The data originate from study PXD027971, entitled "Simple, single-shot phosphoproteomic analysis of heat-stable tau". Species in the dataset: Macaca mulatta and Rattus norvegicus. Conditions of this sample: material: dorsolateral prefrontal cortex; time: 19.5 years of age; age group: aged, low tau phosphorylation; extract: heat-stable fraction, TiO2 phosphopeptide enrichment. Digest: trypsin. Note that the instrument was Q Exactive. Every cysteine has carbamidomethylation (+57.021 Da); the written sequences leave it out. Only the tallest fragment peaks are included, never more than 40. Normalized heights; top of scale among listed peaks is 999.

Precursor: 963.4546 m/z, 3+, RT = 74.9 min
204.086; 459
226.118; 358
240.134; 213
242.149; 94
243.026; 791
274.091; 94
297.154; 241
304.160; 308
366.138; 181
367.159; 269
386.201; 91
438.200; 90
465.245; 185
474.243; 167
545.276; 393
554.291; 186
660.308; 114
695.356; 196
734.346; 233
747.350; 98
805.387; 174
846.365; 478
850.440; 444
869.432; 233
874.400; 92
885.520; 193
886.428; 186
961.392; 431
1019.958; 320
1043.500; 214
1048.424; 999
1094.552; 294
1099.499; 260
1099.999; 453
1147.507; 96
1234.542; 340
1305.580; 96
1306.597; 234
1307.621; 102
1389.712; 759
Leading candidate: GSLQPAPAQPPGDPAAQASVSN(+0.98)GEDAGGGAGR, probability 0.90
Modifications: deamidation on N22
Chemical formula: C118H186N38O47
Monoisotopic mass: 2887.3333 Da
Mass error: +3.0 ppm
Explained intensity: 50%
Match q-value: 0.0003
From protein: Ubiquitin domain-containing protein UBFD1 (UBFD1, H9FX70)
Position in protein: 52-83
Ion assignments: y_6 at 474.24, y_7 +A at 545.28, y_8 +D at 660.31, y_10 +GE at 846.37, y_11 +N(+0.98) at 961.39, y_12 +S at 1048.42, y_13 +V at 1147.51, y_14 +S at 1234.54, y_15 +A at 1305.58, y_23++ at 1019.96, b_4 at 386.20, b_6 +PA at 554.29, b_9 +PAQ at 850.44, b_3-H2O at 240.13, b_5-H2O at 465.25, int(QP) at 226.12, int(LQ) at 242.15, int(QPA) at 297.15, int(PPGD) at 367.16, int(PGDPA) at 438.20